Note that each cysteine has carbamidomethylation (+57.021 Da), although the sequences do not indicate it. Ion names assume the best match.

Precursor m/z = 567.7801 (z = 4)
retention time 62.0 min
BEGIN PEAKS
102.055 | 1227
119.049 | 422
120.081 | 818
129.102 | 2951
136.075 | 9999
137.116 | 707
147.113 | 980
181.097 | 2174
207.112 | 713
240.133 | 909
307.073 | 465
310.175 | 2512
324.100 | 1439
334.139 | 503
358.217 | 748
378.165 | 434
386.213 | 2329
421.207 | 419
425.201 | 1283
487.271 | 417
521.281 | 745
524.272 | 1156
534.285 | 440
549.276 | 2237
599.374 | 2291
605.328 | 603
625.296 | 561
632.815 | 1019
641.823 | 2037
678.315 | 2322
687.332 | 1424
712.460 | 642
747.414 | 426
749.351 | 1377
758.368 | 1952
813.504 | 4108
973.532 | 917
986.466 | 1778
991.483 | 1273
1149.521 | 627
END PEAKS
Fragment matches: y1 at 147.113; y2 at 310.175; y3 at 425.201; y4 at 524.272; y5 at 687.332; y6 at 758.368; y8 at 986.466; y9 at 1149.521; b4 at 386.213; b5 at 549.276; b6 at 678.315; b7 at 749.351; b9 at 991.483; b11++ at 641.823; y1-H2O at 129.102; b11-H2O++ at 632.815; a4 at 358.217; a5 at 521.281; int(YVD) at 378.165; int(EKY) at 421.207; imm. E at 102.055; imm. Y at 136.075
Peptide call: RASAYEALEKYPMAYVDYK - very high, 99%
Modified residues: none | Calculated monoisotopic mass: 2267.0933 Da | Error: -0.9 ppm | Share of listed intensity explained: 69% | Backbone bonds with an ion: 13 of 18 | From protein: Mitochondrial import receptor subunit TOM34 (TOMM34, Q15785) | Protein positions: 91-109 | Organism: Homo sapiens | Precursor neutral mass: 2267.091 Da | Order taken from the database: R1-A4, L8-E9, P12-M13

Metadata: Derived from Homo sapiens. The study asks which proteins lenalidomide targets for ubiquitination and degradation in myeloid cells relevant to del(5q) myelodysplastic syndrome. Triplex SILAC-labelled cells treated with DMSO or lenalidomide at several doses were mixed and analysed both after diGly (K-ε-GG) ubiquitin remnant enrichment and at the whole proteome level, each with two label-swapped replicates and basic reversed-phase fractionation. Recorded for this sample: extract: whole proteome; method: triplex SILAC (light/medium/heavy), basic reversed-phase fractionation, Q Exactive; silac mix: light lenalidomide 1 uM, medium lenalidomide 10 uM, heavy DMSO; fraction: 10. enzyme=trypsin. Ions fragmented via HCD.